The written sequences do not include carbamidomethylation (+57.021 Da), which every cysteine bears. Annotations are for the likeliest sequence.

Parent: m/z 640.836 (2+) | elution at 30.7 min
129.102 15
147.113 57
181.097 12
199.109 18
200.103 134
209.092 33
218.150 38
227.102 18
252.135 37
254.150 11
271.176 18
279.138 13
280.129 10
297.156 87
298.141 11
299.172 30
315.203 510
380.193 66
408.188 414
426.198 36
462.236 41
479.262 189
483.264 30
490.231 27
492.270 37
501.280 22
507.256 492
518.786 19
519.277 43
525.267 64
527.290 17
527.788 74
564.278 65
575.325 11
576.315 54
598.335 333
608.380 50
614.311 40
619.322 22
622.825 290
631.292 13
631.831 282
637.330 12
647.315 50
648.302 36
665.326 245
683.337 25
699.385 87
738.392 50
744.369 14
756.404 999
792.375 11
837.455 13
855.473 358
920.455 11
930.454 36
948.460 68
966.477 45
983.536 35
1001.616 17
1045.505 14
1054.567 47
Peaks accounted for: 147.113 y1 +K | 218.150 y2 +A | 315.203 y3 +P | 501.280 y4 +W | 598.335 y5 +P | 699.385 y6 +T | 756.404 y7 +G | 855.473 y8 +V | 983.536 y9 +Q | 492.270 y9^2+ | 1054.567 y10 +A | 527.788 y10^2+ | 576.315 y11^2+ +P | 227.102 b2 +EP | 298.141 b3 +A | 426.198 b4 +Q | 525.267 b5 +V | 683.337 b7 +GT | 966.477 b9 +PW | 129.102 y1-18 | 738.392 y7-18 | 837.455 y8-18 | 483.264 y9-18^2+ | 518.786 y10-18^2+ | 519.277 y10-17^2+ | 209.092 b2-18 | 280.129 b3-18 | 408.188 b4-18 | 507.256 b5-18 | 564.278 b6-18 | 665.326 b7-18 | 948.460 b9-18 | 1045.505 b10-18 | 199.109 a2 | 631.831 precursor-18^2+ | 200.103 int. AQ | 297.156 int. PAQ | 299.172 int. AQV
Best candidate: EPAQVGTPWPAK
Match probability: 99%
Chemical formula: C59H89N15O17 | Calculated mass: 1279.6561 Da | Bond coverage: 11 of 11 | Residues whose order the peaks leave open: none

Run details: Recorded for this sample: run type: standard. Acquired with HCD fragmentation. The peptides are synthetic standards.